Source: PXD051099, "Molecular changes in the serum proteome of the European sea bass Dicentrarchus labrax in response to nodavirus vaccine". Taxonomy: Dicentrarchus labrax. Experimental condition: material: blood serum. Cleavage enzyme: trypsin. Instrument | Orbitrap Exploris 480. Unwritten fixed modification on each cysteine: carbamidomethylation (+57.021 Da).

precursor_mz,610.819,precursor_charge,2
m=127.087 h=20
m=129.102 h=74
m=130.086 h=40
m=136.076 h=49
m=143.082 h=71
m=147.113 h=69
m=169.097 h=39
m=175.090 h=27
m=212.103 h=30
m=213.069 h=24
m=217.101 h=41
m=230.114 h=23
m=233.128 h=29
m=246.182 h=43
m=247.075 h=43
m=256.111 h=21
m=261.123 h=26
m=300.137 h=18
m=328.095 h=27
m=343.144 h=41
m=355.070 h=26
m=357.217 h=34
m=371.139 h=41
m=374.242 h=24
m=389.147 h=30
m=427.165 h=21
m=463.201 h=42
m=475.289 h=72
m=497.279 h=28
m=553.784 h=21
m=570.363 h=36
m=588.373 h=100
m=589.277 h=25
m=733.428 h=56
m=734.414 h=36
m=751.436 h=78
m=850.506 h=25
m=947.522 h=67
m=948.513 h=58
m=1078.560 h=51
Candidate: AAMD[-18.0106]VYLTQVK
ID confidence: very likely
Calculated mass: 1219.6271 Da | Share of listed intensity explained: 66% | Bonds covered: 9 of 10 | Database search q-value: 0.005 | Protein match: Apolipoprotein A-I (LOC127362115, A0A8P4GDQ8) | Position in protein: 34-44 | Species: Dicentrarchus labrax | Precursor neutral mass: 1219.623 Da | Order not shown by the fragments: none
Labelled peaks:
- y(1)-H2O, 129.102
- y(1)-NH3, 130.086
- Imm-Y, 136.076
- b(2), 143.082
- y(1), 147.113
- TQ-H2O internal, 212.103
- TQ internal, 230.114
- y(2), 246.182
- b(3)-H2O, 256.111
- a(4), 343.144
- y(3)-NH3, 357.217
- b(4), 371.139
- y(3), 374.242
- y(4), 475.289
- y(5)-H2O, 570.363
- y(5), 588.373
- y(6)-H2O, 733.428
- y(6)-NH3, 734.414
- y(6), 751.436
- y(7), 850.506
- y(8), 947.522
- y(9), 1078.560